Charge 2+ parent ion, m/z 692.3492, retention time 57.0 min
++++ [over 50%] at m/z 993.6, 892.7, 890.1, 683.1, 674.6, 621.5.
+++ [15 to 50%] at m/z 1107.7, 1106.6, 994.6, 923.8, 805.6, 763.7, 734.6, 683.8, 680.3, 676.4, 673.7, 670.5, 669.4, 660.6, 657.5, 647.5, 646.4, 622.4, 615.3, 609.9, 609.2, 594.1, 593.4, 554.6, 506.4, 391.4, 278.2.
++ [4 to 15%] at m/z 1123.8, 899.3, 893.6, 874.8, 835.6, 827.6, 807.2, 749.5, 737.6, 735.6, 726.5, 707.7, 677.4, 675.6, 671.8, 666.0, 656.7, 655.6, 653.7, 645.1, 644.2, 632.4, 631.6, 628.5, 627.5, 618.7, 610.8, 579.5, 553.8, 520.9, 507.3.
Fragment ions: y5 621.5; y6 734.6; y7 805.6; y8 892.7; y9 993.6; y10 1106.6; b2 278.2; b3 391.4; b5 579.5; b7 763.7; b10 1123.8; b6-H2O 632.4; p-H2O++ 683.1; y5 13C 622.4; y8 13C 893.6; y9 13C 994.6; y10 13C 1107.7
Peptide candidates:
- NYITSAINM[Oxidation]VNK, probability 99%
Error: -1.8 ppm
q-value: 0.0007

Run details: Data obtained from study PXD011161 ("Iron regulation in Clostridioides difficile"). The sample analysed here came from Clostridioides difficile 050-P50-2011. The study examines how Clostridioides difficile adapts to iron limitation and what role the ferric uptake regulator Fur plays, using transcriptomics, proteomics and metabolomics. Wild type and a fur mutant were grown in minimal medium with low (0.2 µM) or high (15 µM) iron and harvested in exponential phase. Proteolysis was carried out with trypsin. Fragment spectra were generated by CID and measured on LTQ Orbitrap Elite. Fragment masses are of low resolution, good to about 0.5 m/z.